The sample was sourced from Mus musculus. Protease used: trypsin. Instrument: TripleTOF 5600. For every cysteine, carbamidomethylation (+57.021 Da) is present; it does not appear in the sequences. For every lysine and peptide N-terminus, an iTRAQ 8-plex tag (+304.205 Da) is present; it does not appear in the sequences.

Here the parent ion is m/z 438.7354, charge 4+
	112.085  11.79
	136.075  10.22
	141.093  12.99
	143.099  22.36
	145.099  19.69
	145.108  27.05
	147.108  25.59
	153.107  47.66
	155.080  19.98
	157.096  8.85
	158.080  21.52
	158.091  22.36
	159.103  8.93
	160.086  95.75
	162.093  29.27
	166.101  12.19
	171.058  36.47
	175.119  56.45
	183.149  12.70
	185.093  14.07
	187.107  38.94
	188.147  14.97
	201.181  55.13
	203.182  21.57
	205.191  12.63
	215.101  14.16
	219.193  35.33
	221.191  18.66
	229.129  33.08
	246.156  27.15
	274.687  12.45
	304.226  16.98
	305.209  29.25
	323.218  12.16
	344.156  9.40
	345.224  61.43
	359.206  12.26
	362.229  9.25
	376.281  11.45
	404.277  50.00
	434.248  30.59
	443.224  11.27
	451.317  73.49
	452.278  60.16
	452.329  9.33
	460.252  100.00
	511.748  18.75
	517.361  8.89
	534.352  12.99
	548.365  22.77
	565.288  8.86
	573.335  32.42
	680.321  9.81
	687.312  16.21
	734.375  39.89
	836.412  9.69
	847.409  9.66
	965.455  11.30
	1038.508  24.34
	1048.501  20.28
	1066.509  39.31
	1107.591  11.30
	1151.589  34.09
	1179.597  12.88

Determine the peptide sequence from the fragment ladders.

Precursor neutral mass is 1750.912 Da (m/z 438.7354, charge state 4+).

In the y series, reading runs from the C-terminus and begins at water plus a proton (19.018):
y1 175.119: +156.101 = R
y2 246.156: +71.037 = A
y3 345.224: +99.068 = V
y4 460.252: +115.028 = D
y5 573.335: +113.083 = L/I
Delta (MH+ - last y): 1178.58 = an unread stretch

b series, read from the N-terminus, starting from a proton (1.007):
b1 434.248: +433.241 = E with the terminal +304.21
b2 565.288: +131.040 = M
b3 680.321: +115.033 = D
b4 836.412: +156.091 = R
b5 965.455: +129.043 = E
b6 1066.509: +101.054 = T
b7 1179.597: +113.088 = L/I

It matches EMDRETLIDVAR, which is 1750.919 Da by calculation. The masses do not tell L from I, so that choice is not read from the ladders.

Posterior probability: 0.99
Assigned peaks: [(460.252, "y4"), (345.224, "y3"), (175.119, "y1"), (1066.509, "b6"), (229.129, "y2-NH3"), (573.335, "y5"), (434.248, "b1"), (246.156, "y2"), (158.091, "y1-NH3"), (1048.501, "b6-H2O"), (1179.597, "b7"), (112.085, "imm R-NH3"), (965.455, "b5"), (443.224, "y4-NH3"), (680.321, "b3"), (836.412, "b4"), (565.288, "b2")]